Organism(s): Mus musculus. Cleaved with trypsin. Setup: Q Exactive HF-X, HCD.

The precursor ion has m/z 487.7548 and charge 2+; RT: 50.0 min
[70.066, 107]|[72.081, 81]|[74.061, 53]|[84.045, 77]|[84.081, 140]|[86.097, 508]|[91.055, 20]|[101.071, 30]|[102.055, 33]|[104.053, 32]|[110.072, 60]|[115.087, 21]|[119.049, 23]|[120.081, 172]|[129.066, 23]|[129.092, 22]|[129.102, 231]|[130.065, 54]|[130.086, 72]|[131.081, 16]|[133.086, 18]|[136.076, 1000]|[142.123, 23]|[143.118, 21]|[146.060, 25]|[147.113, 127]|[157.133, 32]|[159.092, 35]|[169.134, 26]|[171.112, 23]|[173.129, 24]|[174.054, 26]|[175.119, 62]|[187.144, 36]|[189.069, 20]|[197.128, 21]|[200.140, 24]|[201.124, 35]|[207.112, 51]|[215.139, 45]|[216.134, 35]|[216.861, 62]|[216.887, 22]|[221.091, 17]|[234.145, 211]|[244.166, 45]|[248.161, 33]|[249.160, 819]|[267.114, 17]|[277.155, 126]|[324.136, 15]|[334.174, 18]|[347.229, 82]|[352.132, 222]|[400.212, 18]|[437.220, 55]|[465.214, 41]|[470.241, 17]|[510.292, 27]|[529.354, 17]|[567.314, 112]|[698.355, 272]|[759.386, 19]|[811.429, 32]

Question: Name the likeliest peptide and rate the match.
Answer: YIMGYISK
Chance of being right: 0.99

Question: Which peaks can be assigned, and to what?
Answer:
mz,ion
84.081,K-NH3 immonium
86.097,L/I immonium
104.053,M immonium
129.102,y(1)-H2O+
130.086,y(1)-NH3+
136.076,Y immonium
147.113,y(1)+
173.129,internal IS-CO
189.069,internal MG
201.124,internal IS
216.134,y(2)-H2O+
221.091,internal GY
234.145,y(2)+
249.160,a(2)+
277.155,b(2)+
334.174,internal GYI
347.229,y(3)+
352.132,internal MGY
437.220,a(4)+
465.214,b(4)+
510.292,y(4)+
567.314,y(5)+
698.355,y(6)+

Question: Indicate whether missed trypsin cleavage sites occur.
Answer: None.

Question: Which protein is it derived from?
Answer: Unconventional myosin-If (Myo1f, P70248), residues 122 to 129.

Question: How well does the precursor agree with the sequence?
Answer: Calculated m/z: 487.7544; error: +0.8 ppm.

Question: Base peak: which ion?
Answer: The identity of the m/z 136.076 peak is Y immonium: the immonium ion of tyrosine.